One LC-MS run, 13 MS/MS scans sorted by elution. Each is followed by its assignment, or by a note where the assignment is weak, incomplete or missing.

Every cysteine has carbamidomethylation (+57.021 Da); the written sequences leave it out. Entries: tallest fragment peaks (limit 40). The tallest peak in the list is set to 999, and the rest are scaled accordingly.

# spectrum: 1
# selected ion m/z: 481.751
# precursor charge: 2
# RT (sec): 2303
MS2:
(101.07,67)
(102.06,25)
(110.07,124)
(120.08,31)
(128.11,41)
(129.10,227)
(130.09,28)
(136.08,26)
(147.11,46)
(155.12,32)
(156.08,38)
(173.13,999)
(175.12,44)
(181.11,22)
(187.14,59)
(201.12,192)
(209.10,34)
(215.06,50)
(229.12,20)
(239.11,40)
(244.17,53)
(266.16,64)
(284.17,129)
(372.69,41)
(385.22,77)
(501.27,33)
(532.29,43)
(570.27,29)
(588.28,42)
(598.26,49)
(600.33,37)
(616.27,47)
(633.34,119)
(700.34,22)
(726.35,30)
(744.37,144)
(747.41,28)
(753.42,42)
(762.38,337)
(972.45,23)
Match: TVETFTHK [0.99]
Chemical formula: C43H67N11O14; Explained intensity: 76%; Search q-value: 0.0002
Interpreted peaks: 102.06 immonium E, 110.07 immonium H, 120.08 immonium F, 129.10 y1-H2O, 130.09 y1-NH3, 147.11 y1, 173.13 a2, 201.12 b2, 229.12 int. VE, 239.11 int. TH, 266.16 y2-H2O, 284.17 y2, 372.69 y6-H2O++, 385.22 y3, 532.29 y4, 633.34 y5, 744.37 y6-H2O, 762.38 y6

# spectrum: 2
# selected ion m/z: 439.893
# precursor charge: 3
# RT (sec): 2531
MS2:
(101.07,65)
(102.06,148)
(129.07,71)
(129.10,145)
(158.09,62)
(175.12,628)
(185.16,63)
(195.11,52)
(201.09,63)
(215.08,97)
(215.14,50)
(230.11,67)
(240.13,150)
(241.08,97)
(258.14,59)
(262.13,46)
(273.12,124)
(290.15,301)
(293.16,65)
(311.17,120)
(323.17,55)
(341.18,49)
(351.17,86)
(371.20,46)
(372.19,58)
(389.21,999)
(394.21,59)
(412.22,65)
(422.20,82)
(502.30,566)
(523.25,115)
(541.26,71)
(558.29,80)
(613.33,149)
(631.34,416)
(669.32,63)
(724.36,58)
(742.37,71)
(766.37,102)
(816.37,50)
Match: EKAETQEIVDR [0.99]
Chemical formula: C54H92N16O22; Explained intensity: 75%; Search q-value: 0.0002
Interpreted peaks: 101.07 immonium Q, 102.06 a1, 158.09 y1-NH3, 175.12 y1, 195.11 y3++, 201.09 int. AE, 230.11 int. TQ, 240.13 b2-H2O, 258.14 b2, 273.12 y2-NH3, 290.15 y2, 311.17 b3-H2O, 372.19 y3-NH3, 389.21 y3, 502.30 y4, 541.26 b5-H2O, 613.33 y5-H2O, 631.34 y5, 669.32 b6-H2O, 742.37 y6-NH3, 816.37 b7

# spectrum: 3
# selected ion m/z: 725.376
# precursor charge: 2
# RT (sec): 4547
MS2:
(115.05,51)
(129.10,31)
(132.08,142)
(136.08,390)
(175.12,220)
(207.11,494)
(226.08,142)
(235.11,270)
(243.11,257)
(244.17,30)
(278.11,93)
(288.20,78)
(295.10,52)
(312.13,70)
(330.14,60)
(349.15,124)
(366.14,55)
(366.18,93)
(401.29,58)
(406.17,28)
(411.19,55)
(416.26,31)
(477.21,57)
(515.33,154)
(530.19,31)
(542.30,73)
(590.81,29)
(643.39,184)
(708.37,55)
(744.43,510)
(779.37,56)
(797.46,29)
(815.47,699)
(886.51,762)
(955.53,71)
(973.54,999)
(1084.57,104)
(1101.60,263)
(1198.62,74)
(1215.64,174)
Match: AYNQSAATQNLLR [0.50]; AYNQSAATQNLIR [0.50]
The sequence fits with Ile and with Leu.
Interpreted peaks (best match): 136.08 immonium Y, 175.12 y1, 207.11 a2, 235.11 b2, 243.11 int. NQ, 278.11 int. YN, 288.20 y2, 312.13 int. NQS-H2O, 330.14 int. NQS, 349.15 b3, 401.29 y3, 406.17 int. YNQ, 477.21 b4, 515.33 y4, 542.30 y10-H2O++, 643.39 y5, 744.43 y6, 797.46 y7-H2O, 815.47 y7, 886.51 y8, 955.53 y9-H2O, 973.54 y9, 1084.57 y10-NH3, 1101.60 y10, 1198.62 y11-NH3, 1215.64 y11

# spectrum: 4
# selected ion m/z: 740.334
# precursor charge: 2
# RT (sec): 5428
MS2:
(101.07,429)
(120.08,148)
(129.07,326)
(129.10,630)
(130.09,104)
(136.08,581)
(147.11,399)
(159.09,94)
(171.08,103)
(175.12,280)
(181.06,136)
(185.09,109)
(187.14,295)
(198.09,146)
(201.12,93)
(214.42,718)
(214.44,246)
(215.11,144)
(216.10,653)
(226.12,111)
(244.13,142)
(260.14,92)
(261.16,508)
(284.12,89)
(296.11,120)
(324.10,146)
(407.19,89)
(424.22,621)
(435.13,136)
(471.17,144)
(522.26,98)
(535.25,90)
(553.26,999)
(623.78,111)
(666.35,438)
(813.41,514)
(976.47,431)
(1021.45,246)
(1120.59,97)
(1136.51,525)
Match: GASQCYFIEYNK [0.99]
Chemical formula: C66H94N16O21S; Explained intensity: 73%; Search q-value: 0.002
Interpreted peaks: 101.07 a2, 120.08 immonium F, 129.07 b2, 129.10 y1-H2O, 130.09 y1-NH3, 136.08 immonium Y, 147.11 y1, 198.09 b3-H2O, 216.10 b3, 244.13 y2-NH3, 261.16 y2, 296.11 int. CY-CO, 324.10 int. CY, 407.19 y3-NH3, 424.22 y3, 471.17 int. CYF, 535.25 y4-H2O, 553.26 y4, 623.78 y9-H2O++, 666.35 y5, 813.41 y6, 976.47 y7, 1136.51 y8

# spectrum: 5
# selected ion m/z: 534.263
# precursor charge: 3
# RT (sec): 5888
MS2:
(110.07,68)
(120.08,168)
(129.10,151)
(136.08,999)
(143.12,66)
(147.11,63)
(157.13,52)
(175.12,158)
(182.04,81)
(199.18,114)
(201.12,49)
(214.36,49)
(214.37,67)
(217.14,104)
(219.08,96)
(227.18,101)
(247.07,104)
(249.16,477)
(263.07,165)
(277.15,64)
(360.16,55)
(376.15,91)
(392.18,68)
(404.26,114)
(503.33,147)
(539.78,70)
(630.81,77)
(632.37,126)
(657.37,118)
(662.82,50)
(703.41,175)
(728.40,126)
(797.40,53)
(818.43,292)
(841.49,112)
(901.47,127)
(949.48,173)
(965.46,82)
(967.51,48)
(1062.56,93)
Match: YLDM[Oxidation]IMDAEVTKR [0.70]; YLDMIM[Oxidation]DAEVTKR [0.30]
The peaks do not settle the modification site.
Interpreted peaks (best match): 136.08 immonium Y, 175.12 y1, 201.12 int. VT, 219.08 int. MD-CO, 247.07 int. MD, 249.16 a2, 263.07 int. DM[Oxidation], 277.15 b2, 360.16 int. IMD, 376.15 int. LDM[Oxidation], 392.18 b3, 404.26 y3, 503.33 y4, 630.81 y11-CH4SO++, 632.37 y5, 662.82 y11++, 703.41 y6, 818.43 y7, 949.48 y8, 1062.56 y9

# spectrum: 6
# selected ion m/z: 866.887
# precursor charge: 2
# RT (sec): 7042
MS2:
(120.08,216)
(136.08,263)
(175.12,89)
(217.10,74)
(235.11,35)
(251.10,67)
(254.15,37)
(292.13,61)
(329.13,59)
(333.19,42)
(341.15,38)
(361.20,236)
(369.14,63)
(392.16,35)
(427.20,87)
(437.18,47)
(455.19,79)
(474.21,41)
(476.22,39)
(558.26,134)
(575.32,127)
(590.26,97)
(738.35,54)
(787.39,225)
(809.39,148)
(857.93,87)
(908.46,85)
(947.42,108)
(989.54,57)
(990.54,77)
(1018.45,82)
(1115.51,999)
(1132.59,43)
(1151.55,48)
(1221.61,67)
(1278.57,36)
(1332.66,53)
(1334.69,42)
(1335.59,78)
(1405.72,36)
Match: YSFGYPACPDLEASR [0.99]
Chemical formula: C77H109N19O25S; Explained intensity: 69%; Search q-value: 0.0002
Interpreted peaks: 120.08 immonium F, 136.08 immonium Y, 175.12 y1, 217.10 int. SF-H2O, 235.11 int. SF, 251.10 b2, 292.13 int. SFG, 329.13 int. PAC, 333.19 y3, 427.20 a4, 437.18 b4-H2O, 455.19 b4, 474.21 y8++, 558.26 y10++, 575.32 y5, 787.39 y7, 947.42 y8, 1018.45 y9, 1115.51 y10, 1278.57 y11, 1335.59 y12

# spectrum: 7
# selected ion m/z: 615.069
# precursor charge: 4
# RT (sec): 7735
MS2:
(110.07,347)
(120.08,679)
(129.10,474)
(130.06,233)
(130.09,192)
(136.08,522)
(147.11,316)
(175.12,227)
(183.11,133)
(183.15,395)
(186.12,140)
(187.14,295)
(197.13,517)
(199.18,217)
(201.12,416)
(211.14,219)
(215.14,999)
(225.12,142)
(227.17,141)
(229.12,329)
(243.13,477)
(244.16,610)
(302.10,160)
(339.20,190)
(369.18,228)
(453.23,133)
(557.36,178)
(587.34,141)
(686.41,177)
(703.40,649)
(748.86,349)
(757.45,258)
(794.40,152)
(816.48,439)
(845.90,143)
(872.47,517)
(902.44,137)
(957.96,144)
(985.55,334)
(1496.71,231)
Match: ITTPLQIGHPLEYYEDHFRK [0.90]
Chemical formula: C114H169N29O32; Explained intensity: 45%; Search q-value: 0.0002
Interpreted peaks: 110.07 immonium H, 120.08 immonium F, 129.10 y1-H2O, 130.09 y1-NH3, 136.08 immonium Y, 147.11 y1, 187.14 a2, 197.13 b2-H2O, 215.14 b2, 339.20 int. PLQ, 587.34 y4, 748.86 y11++, 845.90 y13++, 902.44 y14++, 957.96 y15-NH3++, 1496.71 y11

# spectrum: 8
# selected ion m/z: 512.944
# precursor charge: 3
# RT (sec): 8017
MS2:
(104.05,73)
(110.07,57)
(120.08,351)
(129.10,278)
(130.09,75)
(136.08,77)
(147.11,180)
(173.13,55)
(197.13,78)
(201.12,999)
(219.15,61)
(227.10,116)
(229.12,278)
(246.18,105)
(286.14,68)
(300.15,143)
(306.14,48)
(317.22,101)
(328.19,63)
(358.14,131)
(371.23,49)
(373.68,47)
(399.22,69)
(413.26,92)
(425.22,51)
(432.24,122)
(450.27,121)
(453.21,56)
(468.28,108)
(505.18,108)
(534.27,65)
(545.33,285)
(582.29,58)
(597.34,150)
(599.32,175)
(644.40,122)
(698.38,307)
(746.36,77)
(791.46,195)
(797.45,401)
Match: KLPEMM[Oxidation]FVIDAVK [0.98]
Chemical formula: C70H117N15O19S2; Explained intensity: 50%; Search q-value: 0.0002
Interpreted peaks: 104.05 immonium M, 120.08 immonium F, 129.10 y1-H2O, 130.09 y1-NH3, 147.11 y1, 246.18 y2, 286.14 int. DAV, 300.15 int. IDA, 317.22 y3, 358.14 int. PEM, 373.68 b6++, 399.22 int. VIDA, 432.24 y4, 450.27 b4-H2O, 468.28 b4, 505.18 int. PEMM[Oxidation], 545.33 y5, 582.29 b5-NH3, 599.32 b5, 644.40 y6, 746.36 b6, 791.46 y7
Likely co-fragmented peptide: DIVTFGFVK (2+, m/z 513.29): 229.12 b2, 328.19 b3, 597.34 y5, 698.38 y6, 797.45 y7

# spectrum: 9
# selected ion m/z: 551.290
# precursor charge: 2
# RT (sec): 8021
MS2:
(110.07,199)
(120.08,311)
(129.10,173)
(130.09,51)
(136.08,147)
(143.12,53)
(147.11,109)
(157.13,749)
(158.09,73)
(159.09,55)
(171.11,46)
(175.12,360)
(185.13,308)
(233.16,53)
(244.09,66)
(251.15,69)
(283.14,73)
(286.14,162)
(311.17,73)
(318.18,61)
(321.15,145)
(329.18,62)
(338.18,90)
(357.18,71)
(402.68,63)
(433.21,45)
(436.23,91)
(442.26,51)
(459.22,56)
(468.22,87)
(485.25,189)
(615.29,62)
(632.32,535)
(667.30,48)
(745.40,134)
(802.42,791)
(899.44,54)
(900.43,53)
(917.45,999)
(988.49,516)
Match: LADGLFFYR [0.99]
Chemical formula: C54H76N12O13; Explained intensity: 85%; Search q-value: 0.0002
Interpreted peaks: 120.08 immonium F, 136.08 immonium Y, 143.12 int. GL-CO, 157.13 a2, 158.09 y1-NH3, 171.11 int. GL, 175.12 y1, 185.13 b2, 244.09 int. ADG, 286.14 int. DGL, 318.18 int. GLF, 321.15 y2-NH3, 329.18 a4, 338.18 y2, 357.18 b4, 433.21 int. DGLF, 459.22 y7++, 468.22 y3-NH3, 485.25 y3, 615.29 y4-NH3, 632.32 y4, 745.40 y5, 802.42 y6, 899.44 y7-H2O, 900.43 y7-NH3, 917.45 y7, 988.49 y8

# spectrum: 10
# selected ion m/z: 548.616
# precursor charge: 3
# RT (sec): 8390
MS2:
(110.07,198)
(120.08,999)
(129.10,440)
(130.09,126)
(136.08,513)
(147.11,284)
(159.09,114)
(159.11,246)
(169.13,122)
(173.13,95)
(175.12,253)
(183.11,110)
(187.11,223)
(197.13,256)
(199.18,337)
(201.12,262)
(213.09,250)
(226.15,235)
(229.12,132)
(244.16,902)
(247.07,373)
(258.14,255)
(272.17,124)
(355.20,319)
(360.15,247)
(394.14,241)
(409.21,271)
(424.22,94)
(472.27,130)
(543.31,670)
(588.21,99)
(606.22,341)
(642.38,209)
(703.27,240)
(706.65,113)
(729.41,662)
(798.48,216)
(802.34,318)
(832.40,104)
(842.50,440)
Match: MDFPDPVISVAVEPK [0.99]
Chemical formula: C75H118N16O23S; Explained intensity: 80%; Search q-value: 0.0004
Interpreted peaks: 120.08 immonium F, 129.10 y1-H2O, 130.09 y1-NH3, 147.11 y1, 169.13 int. PV-CO, 173.13 int. IS-CO, 183.11 int. IS-H2O, 187.11 y3++, 197.13 int. PV, 201.12 int. IS, 213.09 int. PD, 226.15 y2-H2O, 229.12 int. VE, 244.16 y2, 247.07 b2, 258.14 int. SVA, 355.20 y3-H2O, 360.15 int. DFP, 394.14 b3, 409.21 int. PDPV, 472.27 y4, 543.31 y5, 588.21 b5-H2O, 606.22 b5, 642.38 y6, 703.27 b6, 729.41 y7, 802.34 b7, 842.50 y8

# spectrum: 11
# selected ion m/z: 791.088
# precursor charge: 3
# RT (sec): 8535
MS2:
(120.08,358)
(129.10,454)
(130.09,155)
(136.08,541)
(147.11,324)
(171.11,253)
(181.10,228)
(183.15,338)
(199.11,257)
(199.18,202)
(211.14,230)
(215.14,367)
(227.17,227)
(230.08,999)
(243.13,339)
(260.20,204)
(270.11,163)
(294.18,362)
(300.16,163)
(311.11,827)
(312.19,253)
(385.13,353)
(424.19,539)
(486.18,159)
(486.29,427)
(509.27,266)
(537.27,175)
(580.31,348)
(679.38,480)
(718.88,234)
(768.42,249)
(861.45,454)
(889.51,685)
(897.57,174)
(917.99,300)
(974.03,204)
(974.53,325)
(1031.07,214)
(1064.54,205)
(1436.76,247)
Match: YM[Oxidation]ILLGEVGGTEEYKVIEAIK [0.90]
Chemical formula: C108H175N23O34S; Explained intensity: 41%; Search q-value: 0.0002
Interpreted peaks: 129.10 y1-H2O, 130.09 y1-NH3, 136.08 immonium Y, 147.11 y1, 260.20 y2, 300.16 int. LGE, 311.11 b2, 424.19 b3, 537.27 b4, 718.88 y13++, 768.42 y14++, 861.45 y16++, 917.99 y17++, 974.53 y18++, 1031.07 y19++, 1436.76 y13

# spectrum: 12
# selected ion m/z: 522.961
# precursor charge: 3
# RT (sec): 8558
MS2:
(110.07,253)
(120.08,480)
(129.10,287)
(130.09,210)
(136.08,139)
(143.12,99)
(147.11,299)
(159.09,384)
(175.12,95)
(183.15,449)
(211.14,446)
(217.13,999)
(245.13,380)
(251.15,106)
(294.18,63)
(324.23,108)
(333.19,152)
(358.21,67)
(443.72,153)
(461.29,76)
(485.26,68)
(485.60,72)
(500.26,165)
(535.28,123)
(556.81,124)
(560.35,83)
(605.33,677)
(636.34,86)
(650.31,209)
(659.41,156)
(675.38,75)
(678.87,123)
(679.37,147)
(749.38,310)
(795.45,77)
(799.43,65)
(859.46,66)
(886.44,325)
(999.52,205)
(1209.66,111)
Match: LPFPLLHVDTTWK [0.99]
Chemical formula: C77H115N17O18; Explained intensity: 90%; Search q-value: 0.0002
Interpreted peaks: 110.07 immonium H, 120.08 immonium F, 129.10 y1-H2O, 130.09 y1-NH3, 147.11 y1, 159.09 immonium W, 183.15 a2, 211.14 b2, 217.13 int. PF-CO, 245.13 int. PF, 251.15 int. LH, 324.23 int. PLL, 333.19 y2, 358.21 b3, 443.72 y7++, 461.29 int. PLLH, 485.26 y12+++, 485.60 y12+++ 13C, 500.26 y8++, 535.28 y4, 556.81 y9++, 560.35 int. PLLHV, 605.33 y10++, 650.31 y5, 675.38 int. PLLHVD, 678.87 y11++, 679.37 y11++ 13C, 749.38 y6, 886.44 y7, 999.52 y8, 1209.66 y10

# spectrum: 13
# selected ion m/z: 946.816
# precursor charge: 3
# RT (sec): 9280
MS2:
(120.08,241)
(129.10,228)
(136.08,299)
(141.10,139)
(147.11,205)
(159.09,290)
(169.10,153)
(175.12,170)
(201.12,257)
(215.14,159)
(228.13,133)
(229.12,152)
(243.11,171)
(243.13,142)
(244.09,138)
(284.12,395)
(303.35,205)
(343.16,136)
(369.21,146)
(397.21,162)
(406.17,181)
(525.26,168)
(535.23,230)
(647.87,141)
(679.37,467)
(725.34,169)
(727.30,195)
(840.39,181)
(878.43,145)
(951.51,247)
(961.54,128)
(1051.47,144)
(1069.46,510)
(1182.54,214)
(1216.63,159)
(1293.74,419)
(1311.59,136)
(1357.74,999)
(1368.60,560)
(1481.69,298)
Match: MHTLEDLNDLEGIPADIQAELLLM[Oxidation]K [0.45]; MHTLEDLNDLEGIPADLQAELLLM[Oxidation]K [0.45]
The sequence fits with Ile and with Leu.
Interpreted peaks (best match): 129.10 y1-H2O, 141.10 int. PA-CO, 147.11 y1, 169.10 int. PA, 201.12 int. DL-CO, 215.14 int. TL, 228.13 int. LN, 229.12 int. DL, 243.13 int. LE, 284.12 int. PAD, 343.16 int. DLN, 397.21 int. EGIP, 525.26 int. PADIQ, 535.23 b9++, 679.37 y12++, 727.30 b6, 840.39 b7, 961.54 y8, 1069.46 b9, 1182.54 b10, 1293.74 y12-CH4SO, 1311.59 b11, 1357.74 y12, 1368.60 b12, 1481.69 b13

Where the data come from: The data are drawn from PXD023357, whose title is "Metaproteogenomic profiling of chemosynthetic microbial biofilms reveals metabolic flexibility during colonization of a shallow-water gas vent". Sample conditions: organism: microbial mat metagenome (Epsilon- and Gammaproteobacteria); material: filamentous microbial biofilm; setting: shallow-water marine gas vent, about 3 m depth; extract: total protein, Laemmli buffer and urea, in-gel trypsin digest; method: label-free nanoLC-MS/MS, C18, Q Exactive HF, data-dependent acquisition. Proteins were subjected to digestion with trypsin.